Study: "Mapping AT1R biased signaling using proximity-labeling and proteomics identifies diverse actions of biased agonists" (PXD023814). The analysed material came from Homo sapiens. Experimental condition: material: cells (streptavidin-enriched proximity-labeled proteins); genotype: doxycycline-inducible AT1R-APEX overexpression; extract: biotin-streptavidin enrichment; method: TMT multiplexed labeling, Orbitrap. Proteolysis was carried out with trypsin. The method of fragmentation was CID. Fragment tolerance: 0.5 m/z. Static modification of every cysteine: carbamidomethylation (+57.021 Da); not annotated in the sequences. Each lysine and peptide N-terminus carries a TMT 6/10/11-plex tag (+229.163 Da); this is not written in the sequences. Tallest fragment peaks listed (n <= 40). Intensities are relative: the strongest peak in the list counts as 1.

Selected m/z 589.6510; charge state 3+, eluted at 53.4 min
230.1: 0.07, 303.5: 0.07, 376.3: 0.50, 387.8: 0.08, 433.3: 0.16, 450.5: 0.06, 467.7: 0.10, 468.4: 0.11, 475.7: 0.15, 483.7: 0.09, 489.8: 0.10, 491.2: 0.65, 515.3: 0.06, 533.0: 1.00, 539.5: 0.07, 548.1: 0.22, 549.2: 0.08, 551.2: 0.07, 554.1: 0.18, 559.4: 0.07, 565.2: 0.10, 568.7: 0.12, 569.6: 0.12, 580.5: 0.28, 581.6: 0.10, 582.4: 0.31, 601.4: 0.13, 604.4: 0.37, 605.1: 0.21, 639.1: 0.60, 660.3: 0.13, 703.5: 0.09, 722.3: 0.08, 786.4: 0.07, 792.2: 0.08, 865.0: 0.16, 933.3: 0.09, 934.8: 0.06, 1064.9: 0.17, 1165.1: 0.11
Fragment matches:
mz,ion
376.3,y1
491.2,y2
604.4,y3
703.5,y4
483.7,y6++
933.3,b6
467.7,b6++
533.0,b7++
582.4,b8++
639.1,b9++
Leading candidate: EQLSDMMVLDK
Confidence: 99%
Modified residues: only the fixed ones; Chemical formula: C70[13C]8H133N15[15N]2O24S2; Share of listed intensity explained: 52%; Cleavages seen: 6 of 10; Protein match: Ras GTPase-activating-like protein IQGAP3 (IQGAP3, Q86VI3); Position in protein: 928-938; Measured neutral mass: 1765.931 Da; Order not shown by the fragments: E1-D5